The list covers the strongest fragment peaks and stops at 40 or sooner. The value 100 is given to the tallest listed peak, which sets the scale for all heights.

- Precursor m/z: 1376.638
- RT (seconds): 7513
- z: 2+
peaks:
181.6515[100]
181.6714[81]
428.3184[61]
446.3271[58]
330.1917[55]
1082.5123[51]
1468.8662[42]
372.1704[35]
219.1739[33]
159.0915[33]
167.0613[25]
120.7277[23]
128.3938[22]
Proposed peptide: WANATADLLEAEADQAAAMMTLEMGK (0.60)
Precursor neutral mass: 2751.261 Da
Marked peaks:
W immonium: 159.0915
b3: 372.1704
y10: 1082.5123

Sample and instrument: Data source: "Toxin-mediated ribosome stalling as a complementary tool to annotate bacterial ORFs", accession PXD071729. The sample under study is from Mycobacterium tuberculosis H37Rv. Digestion enzyme: trypsin. Instrument = Orbitrap Eclipse.